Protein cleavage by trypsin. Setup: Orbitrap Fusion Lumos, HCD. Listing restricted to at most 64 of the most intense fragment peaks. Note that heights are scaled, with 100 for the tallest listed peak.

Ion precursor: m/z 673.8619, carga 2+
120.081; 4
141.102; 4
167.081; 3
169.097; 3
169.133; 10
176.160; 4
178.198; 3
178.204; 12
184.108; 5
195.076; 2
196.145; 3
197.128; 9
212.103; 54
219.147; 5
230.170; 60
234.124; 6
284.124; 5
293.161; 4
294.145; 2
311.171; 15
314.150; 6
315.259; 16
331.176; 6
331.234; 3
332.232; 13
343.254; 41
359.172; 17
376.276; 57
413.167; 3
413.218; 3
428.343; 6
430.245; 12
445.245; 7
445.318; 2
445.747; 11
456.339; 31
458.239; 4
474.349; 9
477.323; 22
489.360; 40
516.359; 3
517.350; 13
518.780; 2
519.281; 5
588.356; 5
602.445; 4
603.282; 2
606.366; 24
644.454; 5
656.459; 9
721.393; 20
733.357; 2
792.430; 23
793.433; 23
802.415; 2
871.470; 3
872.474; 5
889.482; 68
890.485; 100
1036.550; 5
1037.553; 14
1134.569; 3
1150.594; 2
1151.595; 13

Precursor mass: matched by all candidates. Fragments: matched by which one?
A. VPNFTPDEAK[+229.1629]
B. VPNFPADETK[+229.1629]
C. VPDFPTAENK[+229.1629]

VPNFPADETK[+229.1629], choice B.

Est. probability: 0.99
Assigned peaks: 376.276: y1 | 477.323: y2 | 606.366: y3 | 721.393: y4 | 792.430: y5 | 889.482: y6 | 445.245: y6^2 | 1036.550: y7 | 518.780: y7^2 | 1150.594: y8 | 197.128: b2 | 311.171: b3 | 458.239: b4 | 588.356: y3-H2O | 871.470: y6-H2O | 293.161: b3-H2O | 294.145: b3-NH3 | 169.133: a2 | 430.245: a4 | 284.124: int. PAD | 359.172: int. PNF | 413.167: int. PADE | 120.081: immonium F | 230.170: cleaved tag | 793.433: y5 M+1